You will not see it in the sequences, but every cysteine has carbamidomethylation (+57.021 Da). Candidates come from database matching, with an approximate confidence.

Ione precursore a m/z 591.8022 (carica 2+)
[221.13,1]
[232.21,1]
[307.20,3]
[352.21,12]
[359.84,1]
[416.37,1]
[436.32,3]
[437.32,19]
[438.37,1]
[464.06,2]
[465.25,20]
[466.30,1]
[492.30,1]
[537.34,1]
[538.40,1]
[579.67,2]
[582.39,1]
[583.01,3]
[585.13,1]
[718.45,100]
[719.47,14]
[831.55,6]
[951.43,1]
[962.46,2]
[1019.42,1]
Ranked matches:
* YGMIPEFIGR (almost certain, 99%)
Formula: C55H83N13O14S
Theoretical neutral mass: 1181.5903 Da
Mass error: -0.4 ppm
Share of listed intensity explained: 89%
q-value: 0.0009
Order not shown by the fragments: Y1-G2, P5-E6, F7-I8, G9-R10
Annotation: 221.13 -> b2, 232.21 -> y2, 352.21 -> b3, 437.32 -> a4, 465.25 -> b4, 466.30 -> b4 13C, 492.30 -> y4, 583.01 -> p-H2O²⁺, 718.45 -> y6, 719.47 -> y6 13C, 831.55 -> y7

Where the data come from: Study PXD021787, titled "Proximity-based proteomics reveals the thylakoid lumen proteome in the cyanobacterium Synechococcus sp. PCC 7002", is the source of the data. Species listed for the study: Synechococcus sp. and Picosynechococcus sp. PCC 7002. APEX2 proximity labelling was used to map the thylakoid lumen proteome of the cyanobacterium Synechococcus sp. PCC 7002. Biotinylated proteins from cells expressing lumen-targeted PsbU-APEX2 were compared with those from cells expressing cytoplasmic GFP-APEX2 (two independent samples each) by label-free proteomics. The sample: strain: PCC 7002; material: cells; medium: A+ medium, 37 °C, continuous light; treatment: biotin-phenol 2.5 mM 30 min then H2O2 10 mM 1 min (APEX2 labelling); extract: streptavidin enrichment of biotinylated proteins, on-bead trypsin digest. Cleavage enzyme: trypsin. Instrument | Q Exactive HF-X. Fragment m/z values are accurate only to about 0.5.